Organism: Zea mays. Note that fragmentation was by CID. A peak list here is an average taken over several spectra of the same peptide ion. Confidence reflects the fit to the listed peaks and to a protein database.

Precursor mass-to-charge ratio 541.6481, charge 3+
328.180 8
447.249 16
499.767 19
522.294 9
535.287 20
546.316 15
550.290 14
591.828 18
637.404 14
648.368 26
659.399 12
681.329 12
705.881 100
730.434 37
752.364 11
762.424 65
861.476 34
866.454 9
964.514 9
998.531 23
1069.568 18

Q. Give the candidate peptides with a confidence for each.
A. VLDLIAHMALVSAAAK [near certain]

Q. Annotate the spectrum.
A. y14++ at 705.881, y8 at 730.434, y9 at 861.476, y13++ at 648.368, y10 at 998.531, y11++ at 535.287, y10++ at 499.767, y11 at 1069.568, y12++ at 591.828, y5 at 447.249, y6 at 546.316, y7 at 659.399, b9 at 964.514, b3 at 328.180

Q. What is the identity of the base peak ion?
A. The ion y14++ gives the peak at m/z 705.881; it corresponds to the last 14 residues (DLIAHMALVSAAAK), charge 2+.

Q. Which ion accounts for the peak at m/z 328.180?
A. The signal at m/z 328.180 is annotated b3: the first 3 residues (VLD), charge 1+.

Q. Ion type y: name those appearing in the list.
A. y5, y6, y7, y8, y9, y10, y11, y12, y13 and y14.

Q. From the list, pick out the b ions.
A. b3 and b9.